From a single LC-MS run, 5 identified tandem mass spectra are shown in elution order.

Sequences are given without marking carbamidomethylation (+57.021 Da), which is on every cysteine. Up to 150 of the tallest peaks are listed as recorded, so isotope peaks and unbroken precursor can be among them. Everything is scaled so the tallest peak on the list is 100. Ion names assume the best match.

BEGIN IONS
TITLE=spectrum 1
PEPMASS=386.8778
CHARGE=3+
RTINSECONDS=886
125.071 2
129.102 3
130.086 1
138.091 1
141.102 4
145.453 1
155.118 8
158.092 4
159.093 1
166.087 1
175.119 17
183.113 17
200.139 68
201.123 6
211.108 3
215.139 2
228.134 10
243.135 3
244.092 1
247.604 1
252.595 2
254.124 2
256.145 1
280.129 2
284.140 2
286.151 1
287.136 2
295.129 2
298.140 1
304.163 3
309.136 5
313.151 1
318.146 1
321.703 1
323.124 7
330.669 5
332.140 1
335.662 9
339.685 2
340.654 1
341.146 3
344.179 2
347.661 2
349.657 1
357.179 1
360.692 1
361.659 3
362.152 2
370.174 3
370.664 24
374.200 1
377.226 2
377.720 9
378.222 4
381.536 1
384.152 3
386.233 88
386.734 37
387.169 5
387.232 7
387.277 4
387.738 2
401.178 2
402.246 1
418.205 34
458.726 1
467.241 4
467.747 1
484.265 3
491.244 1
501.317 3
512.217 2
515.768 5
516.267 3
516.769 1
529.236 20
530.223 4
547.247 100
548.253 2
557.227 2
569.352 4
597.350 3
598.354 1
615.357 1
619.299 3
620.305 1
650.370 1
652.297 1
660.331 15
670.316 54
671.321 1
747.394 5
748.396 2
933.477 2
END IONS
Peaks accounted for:
158.092 y1-NH3
159.093 immonium W
175.119 y1
344.179 y8+++
374.200 y6++
458.726 y7-NH3++
467.241 y7++
467.747 y7++ M+1
491.244 y4
515.768 y8++
516.267 y8++ M+1
516.769 y8++ M+2
619.299 y5
620.305 y5 M+1
747.394 y6
748.396 y6 M+1
933.477 y7
Proposed sequence: KPWKQCGVR 0.90
Mods: only the fixed ones; Chemical formula: C51H83N17O12S; Explained intensity: 8%; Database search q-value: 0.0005

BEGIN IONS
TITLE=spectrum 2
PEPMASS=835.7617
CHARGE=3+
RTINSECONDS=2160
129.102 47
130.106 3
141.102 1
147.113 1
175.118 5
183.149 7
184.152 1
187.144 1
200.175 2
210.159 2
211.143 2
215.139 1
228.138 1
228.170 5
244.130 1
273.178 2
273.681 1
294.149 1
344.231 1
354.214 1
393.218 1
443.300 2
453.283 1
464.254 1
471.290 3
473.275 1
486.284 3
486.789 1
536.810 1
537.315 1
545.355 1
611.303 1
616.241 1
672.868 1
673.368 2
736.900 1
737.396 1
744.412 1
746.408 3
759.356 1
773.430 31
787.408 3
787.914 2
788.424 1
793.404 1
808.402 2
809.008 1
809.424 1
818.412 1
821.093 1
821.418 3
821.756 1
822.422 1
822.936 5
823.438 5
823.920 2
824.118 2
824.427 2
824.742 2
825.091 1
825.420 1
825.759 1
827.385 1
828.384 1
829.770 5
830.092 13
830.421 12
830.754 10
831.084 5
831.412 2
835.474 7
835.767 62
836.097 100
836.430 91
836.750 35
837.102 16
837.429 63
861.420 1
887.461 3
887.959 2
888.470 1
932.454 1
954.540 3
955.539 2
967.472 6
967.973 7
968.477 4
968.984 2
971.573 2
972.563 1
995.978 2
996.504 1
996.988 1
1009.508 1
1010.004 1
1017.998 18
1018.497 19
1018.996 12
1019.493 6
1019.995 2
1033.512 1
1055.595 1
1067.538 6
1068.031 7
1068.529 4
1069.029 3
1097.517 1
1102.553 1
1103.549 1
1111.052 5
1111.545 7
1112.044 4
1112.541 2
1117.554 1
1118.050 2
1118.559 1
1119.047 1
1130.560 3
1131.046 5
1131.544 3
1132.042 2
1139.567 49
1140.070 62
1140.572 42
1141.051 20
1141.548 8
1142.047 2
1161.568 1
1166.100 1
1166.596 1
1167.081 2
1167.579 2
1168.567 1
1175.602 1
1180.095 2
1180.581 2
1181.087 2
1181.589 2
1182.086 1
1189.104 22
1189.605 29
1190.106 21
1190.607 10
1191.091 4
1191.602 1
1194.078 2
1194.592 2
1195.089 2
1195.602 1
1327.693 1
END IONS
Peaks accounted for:
175.118 y1
187.144 int. TL-CO
200.175 a2
210.159 b2-H2O
211.143 b2-NH3
215.139 int. TL
228.170 b2
244.130 int. VGS
273.178 y4++
273.681 y4++ M+1
354.214 b4-H2O
443.300 a5
453.283 b5-H2O
471.290 b5
486.284 y8++
486.789 y8++ M+1
536.810 y9++
537.315 y9++ M+1
545.355 y4
672.868 y12++
673.368 y12++ M+1
736.900 y13++
737.396 y13++ M+1
744.412 y6-NH3
759.356 b15-NH3++
787.408 y14++
787.914 y14++ M+1
822.936 y15++
823.438 y15++ M+1
829.770 prec-H2O+++
830.092 prec-NH3+++
830.421 prec-NH3+++ M+1
830.754 prec-NH3+++ M+2
831.084 prec-NH3+++ M+3
835.767 prec+++
836.097 prec+++ M+1
836.430 prec+++ M+2
861.420 b8
887.461 y16++
887.959 y16++ M+1
932.454 b9
954.540 y8-NH3
955.539 y8-NH3 M+1
967.472 y17++
967.973 y17++ M+1
968.477 y17++ M+2
968.984 y17++ M+3
971.573 y8
1009.508 y18-NH3++
1010.004 y18-NH3++ M+1
1017.998 y18++
1018.497 y18++ M+1
1018.996 y18++ M+2
1019.493 y18++ M+3
1033.512 b10
1055.595 y9-NH3
1067.538 y19++
1068.031 y19++ M+1
1068.529 y19++ M+2
1069.029 y19++ M+3
1102.553 y20-NH3++
1111.052 y20++
1111.545 y20++ M+1
1112.044 y20++ M+2
1112.541 y20++ M+3
1130.560 y21-H2O++
1131.046 y21-NH3++
1131.544 y21-NH3++ M+1
1132.042 y21-NH3++ M+2
1139.567 y21++
1140.070 y21++ M+1
1140.572 y21++ M+2
1161.568 b11
1166.100 b22++
1166.596 b22++ M+1
1180.095 y22-H2O++
1180.581 y22-NH3++
1181.087 y22-NH3++ M+1
1181.589 y22-NH3++ M+2
1182.086 y22-NH3++ M+3
1189.104 y22++
1189.605 y22++ M+1
1190.106 y22++ M+2
1190.607 y22++ M+3
1327.693 y12-NH3
Proposed sequence: KVGSVTCEATQGSQTPLSETLRR 0.99
Mods: only the fixed ones; Chemical formula: C102H177N33O38S; Explained intensity: 70%; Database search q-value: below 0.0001

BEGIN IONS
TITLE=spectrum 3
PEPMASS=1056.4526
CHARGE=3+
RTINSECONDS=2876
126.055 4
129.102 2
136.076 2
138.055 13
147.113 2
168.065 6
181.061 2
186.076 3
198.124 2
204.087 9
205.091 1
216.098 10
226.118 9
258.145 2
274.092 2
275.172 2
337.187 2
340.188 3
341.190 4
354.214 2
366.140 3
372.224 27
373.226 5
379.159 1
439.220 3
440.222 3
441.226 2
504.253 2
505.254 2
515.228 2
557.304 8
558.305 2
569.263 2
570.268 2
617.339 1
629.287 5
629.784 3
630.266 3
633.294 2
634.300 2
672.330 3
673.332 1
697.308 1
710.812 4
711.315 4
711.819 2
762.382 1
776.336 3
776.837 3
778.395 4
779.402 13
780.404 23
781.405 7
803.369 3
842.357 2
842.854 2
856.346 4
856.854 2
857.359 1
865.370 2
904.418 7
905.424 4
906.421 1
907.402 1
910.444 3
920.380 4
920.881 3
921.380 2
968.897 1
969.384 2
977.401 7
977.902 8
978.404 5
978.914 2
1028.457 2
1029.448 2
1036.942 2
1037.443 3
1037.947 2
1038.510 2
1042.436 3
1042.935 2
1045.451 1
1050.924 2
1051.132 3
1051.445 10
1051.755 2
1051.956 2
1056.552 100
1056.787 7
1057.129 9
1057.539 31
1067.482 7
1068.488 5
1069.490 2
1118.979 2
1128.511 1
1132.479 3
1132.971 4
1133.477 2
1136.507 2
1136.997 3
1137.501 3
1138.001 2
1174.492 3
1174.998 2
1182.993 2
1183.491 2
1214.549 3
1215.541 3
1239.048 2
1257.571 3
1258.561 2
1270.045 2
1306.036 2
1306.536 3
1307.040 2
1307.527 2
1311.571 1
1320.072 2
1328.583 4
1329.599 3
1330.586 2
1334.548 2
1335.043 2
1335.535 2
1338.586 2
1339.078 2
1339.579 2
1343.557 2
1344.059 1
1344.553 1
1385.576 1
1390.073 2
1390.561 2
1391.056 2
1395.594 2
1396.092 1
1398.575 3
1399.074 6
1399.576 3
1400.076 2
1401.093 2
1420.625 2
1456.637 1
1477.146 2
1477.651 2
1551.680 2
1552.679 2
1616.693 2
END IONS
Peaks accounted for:
129.102 y1-H2O
136.076 immonium Y
147.113 y1
198.124 int. QP-CO
216.098 b2
226.118 int. QP
258.145 y2-NH3
275.172 y2
354.214 y3-H2O
372.224 y3
373.226 y3 M+1
379.159 b3
515.228 b8++
557.304 y5
558.305 y5 M+1
629.287 b10++
629.784 b10++ M+1
630.266 b5
672.330 y6
673.332 y6 M+1
710.812 b11++
711.315 b11++ M+1
711.819 b11++ M+2
776.336 b12++
776.837 b12++ M+1
803.369 y7
856.346 b13++
856.854 b13++ M+1
857.359 b13++ M+2
865.370 y14-H2O++
904.418 y8
905.424 y8 M+1
906.421 y8 M+2
920.380 b14++
920.881 b14++ M+1
921.380 b14++ M+2
968.897 b15-NH3++
977.401 b15++
977.902 b15++ M+1
978.404 b15++ M+2
978.914 b15++ M+3
1029.448 b8
1042.436 b16-NH3++
1042.935 b16-NH3++ M+1
1050.924 b16++
1067.482 y9
1068.488 y9 M+1
1069.490 y9 M+2
1128.511 b9
1132.479 b17++
1132.971 b17++ M+1
1133.477 b17++ M+2
1174.492 b18-NH3++
1174.998 b18-NH3++ M+1
1182.993 b18++
1183.491 b18++ M+1
1214.549 y10
1257.571 b10
1306.036 b20++
1306.536 b20++ M+1
1307.040 b20++ M+2
1311.571 y11-NH3
1328.583 y11
1334.548 b21++
1335.043 b21++ M+1
1335.535 b21++ M+2
1390.073 b22-NH3++
1398.575 b22++
1399.074 b22++ M+1
1399.576 b22++ M+2
1400.076 b22++ M+3
1420.625 b11
1456.637 y12
1551.680 b12
1552.679 b12 M+1
1616.693 y13
Proposed sequence: SQYNHNERVEYMCQNFYTMDGQPQK 0.99
Mods: only the fixed ones; Chemical formula: C134H195N39O45S3; Explained intensity: 42%; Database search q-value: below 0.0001

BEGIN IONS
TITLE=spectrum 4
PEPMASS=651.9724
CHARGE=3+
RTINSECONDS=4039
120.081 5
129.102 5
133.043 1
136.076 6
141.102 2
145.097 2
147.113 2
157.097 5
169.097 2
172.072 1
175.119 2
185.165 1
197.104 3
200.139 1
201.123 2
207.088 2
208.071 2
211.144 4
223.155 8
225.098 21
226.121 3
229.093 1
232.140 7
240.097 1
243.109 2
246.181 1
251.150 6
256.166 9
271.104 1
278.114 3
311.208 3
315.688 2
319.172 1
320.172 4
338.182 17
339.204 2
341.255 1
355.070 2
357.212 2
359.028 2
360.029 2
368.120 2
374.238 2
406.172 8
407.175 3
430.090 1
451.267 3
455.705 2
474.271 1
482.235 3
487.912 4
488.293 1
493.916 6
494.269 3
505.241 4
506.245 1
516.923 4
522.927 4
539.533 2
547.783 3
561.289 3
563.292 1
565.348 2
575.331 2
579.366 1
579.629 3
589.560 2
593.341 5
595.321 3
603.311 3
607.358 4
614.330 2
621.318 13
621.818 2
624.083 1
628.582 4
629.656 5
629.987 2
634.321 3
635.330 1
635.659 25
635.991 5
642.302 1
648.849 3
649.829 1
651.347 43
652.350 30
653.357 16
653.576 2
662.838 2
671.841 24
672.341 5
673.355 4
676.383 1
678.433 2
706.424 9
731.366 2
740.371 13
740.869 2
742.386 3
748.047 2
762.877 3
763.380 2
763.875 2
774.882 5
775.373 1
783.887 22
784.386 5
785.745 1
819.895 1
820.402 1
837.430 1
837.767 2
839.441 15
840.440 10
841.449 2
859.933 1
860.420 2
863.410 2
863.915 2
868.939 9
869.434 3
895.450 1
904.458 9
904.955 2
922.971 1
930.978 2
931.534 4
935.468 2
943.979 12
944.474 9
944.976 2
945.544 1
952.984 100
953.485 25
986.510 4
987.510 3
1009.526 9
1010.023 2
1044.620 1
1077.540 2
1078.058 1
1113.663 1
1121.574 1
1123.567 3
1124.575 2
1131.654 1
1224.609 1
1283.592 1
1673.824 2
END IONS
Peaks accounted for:
120.081 immonium F
133.043 immonium C(cam)
136.076 immonium Y
175.119 y1
229.093 b3
232.140 y2
319.172 y3
482.235 y4
595.321 y5
642.302 y10++
742.386 y6
762.877 y13++
763.380 y13++ M+1
763.875 y13++ M+2
819.895 y14++
820.402 y14++ M+1
839.441 y7
840.440 y7 M+1
841.449 y7 M+2
863.410 y15++
863.915 y15++ M+1
986.510 y8
987.510 y8 M+1
1123.567 y9
1124.575 y9 M+1
1283.592 y10
Proposed sequence: GGNSNGALCHFPFLYSGR 0.90
Mods: only the fixed ones; Chemical formula: C86H124N26O25S; Explained intensity: 11%; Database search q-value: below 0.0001

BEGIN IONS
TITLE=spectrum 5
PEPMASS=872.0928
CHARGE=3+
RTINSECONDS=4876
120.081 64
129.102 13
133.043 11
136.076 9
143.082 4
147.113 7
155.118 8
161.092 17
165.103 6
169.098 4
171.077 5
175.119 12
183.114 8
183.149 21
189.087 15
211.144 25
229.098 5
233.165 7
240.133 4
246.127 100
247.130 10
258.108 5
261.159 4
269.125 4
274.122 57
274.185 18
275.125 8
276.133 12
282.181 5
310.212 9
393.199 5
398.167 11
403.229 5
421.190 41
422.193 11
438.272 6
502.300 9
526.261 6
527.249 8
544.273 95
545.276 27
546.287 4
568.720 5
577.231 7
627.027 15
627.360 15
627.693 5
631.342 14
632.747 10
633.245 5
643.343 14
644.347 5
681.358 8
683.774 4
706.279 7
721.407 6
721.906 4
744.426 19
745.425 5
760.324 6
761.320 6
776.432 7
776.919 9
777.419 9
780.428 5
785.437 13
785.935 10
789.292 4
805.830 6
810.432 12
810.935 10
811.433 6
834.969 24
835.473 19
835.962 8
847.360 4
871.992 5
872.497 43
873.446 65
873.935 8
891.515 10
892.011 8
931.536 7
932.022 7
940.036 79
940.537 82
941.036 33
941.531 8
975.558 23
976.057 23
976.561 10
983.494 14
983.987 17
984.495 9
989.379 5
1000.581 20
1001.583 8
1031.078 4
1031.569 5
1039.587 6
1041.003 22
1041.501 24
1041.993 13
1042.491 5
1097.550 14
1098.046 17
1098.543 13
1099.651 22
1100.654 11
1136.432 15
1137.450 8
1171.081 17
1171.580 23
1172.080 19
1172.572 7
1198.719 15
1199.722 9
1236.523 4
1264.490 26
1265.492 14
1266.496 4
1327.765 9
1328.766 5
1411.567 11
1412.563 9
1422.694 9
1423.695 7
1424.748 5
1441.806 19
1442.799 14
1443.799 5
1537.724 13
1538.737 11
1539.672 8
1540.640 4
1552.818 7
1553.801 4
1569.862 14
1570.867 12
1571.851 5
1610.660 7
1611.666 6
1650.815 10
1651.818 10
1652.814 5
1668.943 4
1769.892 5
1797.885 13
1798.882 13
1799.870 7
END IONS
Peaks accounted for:
120.081 immonium F
129.102 y1-H2O
133.043 a1
136.076 immonium Y
147.113 y1
246.127 a2
247.130 a2 M+1
269.125 int. PGN
274.122 b2
275.125 b2 M+1
393.199 a3
398.167 int. PGNE
421.190 b3
422.193 b3 M+1
526.261 y5-H2O
527.249 y5-NH3
544.273 y5
545.276 y5 M+1
643.343 y6
644.347 y6 M+1
810.432 y14++
810.935 y14++ M+1
811.433 y14++ M+2
983.494 y18++
983.987 y18++ M+1
984.495 y18++ M+2
1041.003 y19++
1041.501 y19++ M+1
1097.550 y20++
1098.046 y20++ M+1
1098.543 y20++ M+2
1171.081 y21++
1171.580 y21++ M+1
1172.080 y21++ M+2
1172.572 y21++ M+3
Proposed sequence: CLFLDSGSDLRPSNFYVVPGNEK 0.90
Mods: only the fixed ones; Chemical formula: C116H176N30O37S; Explained intensity: 35%; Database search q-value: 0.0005

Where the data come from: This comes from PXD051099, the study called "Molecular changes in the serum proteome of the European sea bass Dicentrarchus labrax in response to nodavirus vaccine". Derived from Dicentrarchus labrax. Recorded for this sample: material: blood serum. Protease used: trypsin. Spectrometer: Orbitrap Exploris 480.